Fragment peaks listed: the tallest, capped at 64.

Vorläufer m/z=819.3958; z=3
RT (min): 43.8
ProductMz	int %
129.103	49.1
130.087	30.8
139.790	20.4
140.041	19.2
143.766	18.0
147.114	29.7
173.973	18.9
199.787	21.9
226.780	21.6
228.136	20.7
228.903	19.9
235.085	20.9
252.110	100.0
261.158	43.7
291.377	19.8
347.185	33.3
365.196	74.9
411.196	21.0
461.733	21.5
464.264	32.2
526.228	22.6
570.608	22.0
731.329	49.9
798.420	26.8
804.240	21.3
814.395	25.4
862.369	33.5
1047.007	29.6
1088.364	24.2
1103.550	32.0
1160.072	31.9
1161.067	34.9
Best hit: HNIVMYALNERGPVMPEDENK
Chance of being right: 90%
Next best: none
Mods: none
Mass error: +1.3 ppm
Matched intensity: 58%
Matched peaks:
y1-H2O 129.103
y1-NH3 130.087
y1 147.114
internal-NI 228.136
b2-NH3 235.085
b2 252.110
y2 261.158
b3-H2O 347.185
b3 365.196
b4 464.264
y6 731.329
y14²⁺ 814.395
y7 862.369
y20²⁺ 1160.072

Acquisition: Proteins were cut into peptides with trypsin. Recorded with HCD fragmentation (instrument: Orbitrap Exploris 480).